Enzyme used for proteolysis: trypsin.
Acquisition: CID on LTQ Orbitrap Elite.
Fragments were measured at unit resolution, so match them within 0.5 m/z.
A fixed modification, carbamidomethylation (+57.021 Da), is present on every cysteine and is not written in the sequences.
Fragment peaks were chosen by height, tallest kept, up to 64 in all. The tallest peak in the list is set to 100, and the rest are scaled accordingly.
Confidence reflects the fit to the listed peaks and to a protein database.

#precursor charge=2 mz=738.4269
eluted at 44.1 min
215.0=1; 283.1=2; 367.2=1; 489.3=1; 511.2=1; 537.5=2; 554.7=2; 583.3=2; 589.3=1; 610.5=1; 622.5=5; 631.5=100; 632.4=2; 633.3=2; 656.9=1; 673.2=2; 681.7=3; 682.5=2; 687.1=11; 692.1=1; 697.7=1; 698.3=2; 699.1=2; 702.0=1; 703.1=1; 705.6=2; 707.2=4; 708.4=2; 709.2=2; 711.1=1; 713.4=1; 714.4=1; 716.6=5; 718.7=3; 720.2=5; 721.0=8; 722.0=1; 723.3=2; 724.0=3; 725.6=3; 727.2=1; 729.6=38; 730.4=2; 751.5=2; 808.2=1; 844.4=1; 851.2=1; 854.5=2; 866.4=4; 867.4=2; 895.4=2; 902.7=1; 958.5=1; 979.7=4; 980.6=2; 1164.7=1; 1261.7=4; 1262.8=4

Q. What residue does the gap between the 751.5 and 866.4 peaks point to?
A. Observed 114.9, residue mass 115.0, matched to aspartate (D).

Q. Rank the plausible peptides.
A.
1. ITPGKIDTLGIYGK - 99%

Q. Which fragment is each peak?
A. 622.5 = y12-H2O++, 631.5 = y12++, 725.6 = b7, 729.6 = precursor-H2O++, 751.5 = y7, 866.4 = y8, 867.4 = y8 isotope, 1261.7 = y12, 1262.8 = y12 isotope

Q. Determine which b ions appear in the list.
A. b7.

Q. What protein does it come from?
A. Galectin (A0A8C0PTM7), residues 193 to 206; the same sequence is also encoded elsewhere (other genes: 10).

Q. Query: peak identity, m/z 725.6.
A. The peak at m/z 725.6 comes from b7, that is, the first 7 residues (ITPGKID), charge 1+.

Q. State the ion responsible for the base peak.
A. m/z 631.5 corresponds to y12++, i.e. the last 12 residues (PGKIDTLGIYGK), charge 2+.